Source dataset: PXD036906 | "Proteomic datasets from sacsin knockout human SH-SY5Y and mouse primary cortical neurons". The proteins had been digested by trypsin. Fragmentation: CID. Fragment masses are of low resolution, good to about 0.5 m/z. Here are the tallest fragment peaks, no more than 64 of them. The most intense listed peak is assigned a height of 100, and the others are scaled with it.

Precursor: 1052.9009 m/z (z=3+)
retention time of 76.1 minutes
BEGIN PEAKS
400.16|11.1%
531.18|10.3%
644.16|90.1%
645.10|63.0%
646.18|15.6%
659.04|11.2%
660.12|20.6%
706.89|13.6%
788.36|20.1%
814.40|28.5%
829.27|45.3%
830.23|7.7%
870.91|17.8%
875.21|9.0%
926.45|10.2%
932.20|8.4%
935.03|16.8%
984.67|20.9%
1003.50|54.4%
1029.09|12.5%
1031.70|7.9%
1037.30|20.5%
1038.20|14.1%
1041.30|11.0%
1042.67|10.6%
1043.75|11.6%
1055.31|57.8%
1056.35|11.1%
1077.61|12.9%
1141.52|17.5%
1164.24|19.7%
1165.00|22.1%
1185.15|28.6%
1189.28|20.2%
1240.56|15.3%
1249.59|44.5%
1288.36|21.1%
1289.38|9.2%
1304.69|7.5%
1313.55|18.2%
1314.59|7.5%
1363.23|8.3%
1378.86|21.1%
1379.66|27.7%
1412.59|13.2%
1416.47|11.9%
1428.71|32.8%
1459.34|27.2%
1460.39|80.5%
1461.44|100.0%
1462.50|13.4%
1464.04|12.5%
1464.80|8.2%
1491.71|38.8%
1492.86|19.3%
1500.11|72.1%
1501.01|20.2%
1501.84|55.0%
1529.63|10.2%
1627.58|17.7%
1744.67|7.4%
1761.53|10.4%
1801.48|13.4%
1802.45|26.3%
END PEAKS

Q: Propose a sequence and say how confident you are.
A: [TMT6plex]-AVMEQSGAWVQLSQK[TMT6plex]PEGINLQER
Conf.: firm, 99%

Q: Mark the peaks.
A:
659.04 y5
829.27 y7 +GI
1055.31 y9 +PE
1412.59 y10 +K[TMT6plex]
706.89 y10^2
1627.58 y12 +SQ
814.40 y12^2
870.91 y13^2 +L
935.03 y14^2 +Q
984.67 y15^2 +V
1077.61 y16^2 +W
1141.52 y18^2 +GA
1185.15 y19^2 +S
1313.55 y21^2 +EQ
1379.66 y22^2 +M
1428.71 y23^2 +V
400.16 b2 +[TMT6plex]-AV
531.18 b3 +M
660.12 b4 +E
788.36 b5 +Q
875.21 b6 +S
932.20 b7 +G
1003.50 b8 +A
1189.28 b9 +W
1288.36 b10 +V
1416.47 b11 +Q
1529.63 b12 +L
1744.67 b14 +SQ
1165.00 b17^2 +K[TMT6plex]PE
1363.23 b21^2
1491.71 b23^2 +QE
1037.30 y9-H2O
1304.69 y21-H2O^2
1249.59 b19^2 or y20^2
830.23 y7 13C
1038.20 y9-H2O 13C
1056.35 y9 13C
1289.38 b10 13C

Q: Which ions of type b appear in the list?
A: b2, b3, b4, b5, b6, b7, b8, b9, b10, b11, b12, b14, b17, b21 and b23.